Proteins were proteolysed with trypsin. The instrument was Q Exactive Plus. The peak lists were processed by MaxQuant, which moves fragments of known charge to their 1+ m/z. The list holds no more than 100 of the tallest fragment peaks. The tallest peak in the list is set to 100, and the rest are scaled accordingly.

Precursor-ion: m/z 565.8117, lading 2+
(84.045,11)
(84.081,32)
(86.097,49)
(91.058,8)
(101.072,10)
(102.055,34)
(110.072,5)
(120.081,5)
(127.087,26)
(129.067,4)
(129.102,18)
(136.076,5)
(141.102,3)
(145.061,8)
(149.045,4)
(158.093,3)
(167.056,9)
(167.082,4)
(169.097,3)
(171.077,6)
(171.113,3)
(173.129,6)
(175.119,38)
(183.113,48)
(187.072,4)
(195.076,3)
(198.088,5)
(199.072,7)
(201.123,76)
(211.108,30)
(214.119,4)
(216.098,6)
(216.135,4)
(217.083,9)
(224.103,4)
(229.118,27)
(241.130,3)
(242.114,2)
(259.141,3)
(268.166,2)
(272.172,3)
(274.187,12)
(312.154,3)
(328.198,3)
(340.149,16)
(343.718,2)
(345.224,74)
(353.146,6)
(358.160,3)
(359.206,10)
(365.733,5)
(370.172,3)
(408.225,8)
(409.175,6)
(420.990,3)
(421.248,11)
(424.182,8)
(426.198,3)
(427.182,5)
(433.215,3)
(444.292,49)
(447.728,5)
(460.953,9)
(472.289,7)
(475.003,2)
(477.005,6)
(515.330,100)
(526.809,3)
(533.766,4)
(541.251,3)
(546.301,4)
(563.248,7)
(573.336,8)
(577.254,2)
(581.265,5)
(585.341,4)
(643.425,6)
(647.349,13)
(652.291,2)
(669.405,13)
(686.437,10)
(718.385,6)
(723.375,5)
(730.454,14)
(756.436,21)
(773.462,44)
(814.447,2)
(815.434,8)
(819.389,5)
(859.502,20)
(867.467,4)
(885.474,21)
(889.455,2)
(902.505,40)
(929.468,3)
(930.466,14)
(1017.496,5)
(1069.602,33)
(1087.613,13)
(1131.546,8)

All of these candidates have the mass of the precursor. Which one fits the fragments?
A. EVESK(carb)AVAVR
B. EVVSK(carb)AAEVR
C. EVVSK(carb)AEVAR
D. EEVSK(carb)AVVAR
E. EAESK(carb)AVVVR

A, i.e. EVESK(carb)AVAVR. Totals of matched b and y ions: 11 for A, 4 for B, 5 for C, 9 for D and 2 for E.

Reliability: 90%
Fragment annotation:
515.330	y5
201.123	a2
345.224	y3
444.292	y4
773.462	y7
902.505	y8
175.119	y1
102.055	a1
211.108	b2-H2O
229.118	b2
756.436	y7-NH3
885.474	y8-NH3
340.149	b3-H2O
669.405	y6-NH3
274.187	y2
84.045	immonium E-H2O
686.437	y6
217.083	int. ES
199.072	int. ES-H2O
427.182	b4-H2O
259.141	int. SK(carb)
241.130	int. SK(carb)-H2O
171.113	int. AV
158.093	y1-NH3
358.160	b3
328.198	y3-NH3
343.718	y6++